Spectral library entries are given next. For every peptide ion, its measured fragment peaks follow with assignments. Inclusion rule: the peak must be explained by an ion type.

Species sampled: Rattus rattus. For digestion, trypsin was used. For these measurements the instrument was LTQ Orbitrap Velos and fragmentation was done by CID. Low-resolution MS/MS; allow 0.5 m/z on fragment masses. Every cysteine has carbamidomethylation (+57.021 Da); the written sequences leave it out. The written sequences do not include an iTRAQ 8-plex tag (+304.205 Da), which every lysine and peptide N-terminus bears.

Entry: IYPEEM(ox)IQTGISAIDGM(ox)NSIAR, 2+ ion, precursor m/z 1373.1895
418.37;57 [b1]
581.36;100 [b2]
582.34;23 [b2 iso1]
764.44;99 [y7]
765.43;26 [y7 iso1]
807.51;19 [b4]
879.56;17 [y8]
936.56;21 [b5]
1132.67;27 [y11-H2O]
1150.58;35 [y11]
1320.69;22 [y13]
1421.59;22 [y14]
1531.72;25 [y15-H2O]
1532.74;27 [y15-NH3]
1549.71;17 [y15]
1595.76;24 [b11]
1596.77;20 [b11 iso1]
1682.84;18 [b12]
How sure: 0.99

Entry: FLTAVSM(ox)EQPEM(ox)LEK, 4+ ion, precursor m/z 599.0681
369.33;10 [b4 2+]
420.85;19 [y4 2+]
451.41;100 [y1]
462.30;8 [b6 2+]
526.99;12 [b7-H2O 2+]
533.93;76 [y6 2+]
562.35;26 [y2-H2O]
565.35;16 [b2]
655.61;15 [b9-H2O 2+]
662.48;20 [y8 2+]
664.60;33 [b9 2+]
666.45;15 [b3]
693.54;35 [y3]
694.51;9 [y3 iso1]
736.08;27 [y9 2+]
737.47;48 [b4]
738.53;14 [b4 iso1]
779.63;69 [y10 2+]
829.23;11 [y11 2+]
836.61;59 [b5]
837.58;22 [b5 iso1]
840.61;13 [y4]
851.08;21 [b12 2+]
923.54;8 [b6]
1066.66;9 [y6]
1327.73;16 [b9]
How sure: 0.99

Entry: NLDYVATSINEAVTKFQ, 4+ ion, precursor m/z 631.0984
294.22;51 [y2]
414.38;14 [y4 2+]
455.43;36 [b5 2+]
532.36;18 [b2]
575.92;21 [b8-H2O 2+]
647.41;42 [b3]
677.64;37 [y9 2+]
721.18;21 [y10 2+]
771.77;70 [y11 2+]
789.40;32 [b12-H2O 2+]
807.26;100 [y12 2+]
810.52;70 [b4]
811.54;20 [b4 iso1]
827.62;32 [y4]
828.56;11 [y4 iso1]
856.83;22 [y13 2+]
909.61;28 [b5]
How sure: 0.99

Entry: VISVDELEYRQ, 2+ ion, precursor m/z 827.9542
286.19;13 [y2-NH3]
303.23;19 [y2]
376.37;23 [a1]
404.34;100 [b1]
405.34;12 [b1 iso1]
466.26;43 [y3]
467.36;13 [y3 iso1]
517.34;23 [b2]
518.47;8 [b2 iso1]
586.32;12 [b3-H2O]
595.28;6 [y4]
604.42;10 [b3]
685.55;10 [b4-H2O]
708.42;15 [y5]
709.46;7 [y5 iso1]
755.18;9 [b10 2+]
837.50;42 [y6]
838.49;21 [y6 iso1]
947.67;13 [b6]
952.55;17 [y7]
953.52;6 [y7 iso1]
1051.61;8 [y8]
1138.60;43 [y9]
1139.60;26 [y9 iso1]
1189.70;19 [b8]
1190.70;11 [b8 iso1]
1251.67;58 [y10]
1252.65;43 [y10 iso1]
1352.79;9 [b9]
How sure: 0.99

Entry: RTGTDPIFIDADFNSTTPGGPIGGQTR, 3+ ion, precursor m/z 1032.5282
418.38;7 [b5 2+]
518.27;8 [y5]
596.78;5 [b8 2+]
653.55;4 [b9 2+]
711.14;14 [b10 2+]
728.47;6 [y7]
785.52;6 [y8]
804.15;21 [b12 2+]
835.56;52 [b5]
836.54;15 [b5 iso1]
842.55;6 [y9]
934.80;14 [b14 2+]
939.58;100 [y10]
940.55;41 [y10 iso1]
977.94;5 [b15 2+]
1040.65;9 [y11]
1041.61;4 [y11 iso1]
1045.60;5 [b7]
1079.31;17 [b17 2+]
1141.62;8 [y12]
1142.60;5 [y12 iso1]
1184.85;4 [b20 2+]
1192.66;7 [b8]
1228.60;8 [y13]
1229.64;5 [y13 iso1]
1289.91;5 [b22 2+]
1305.70;8 [b9]
1342.63;6 [y14]
1343.69;4 [y14 iso1]
1420.78;7 [b10]
How sure: 0.99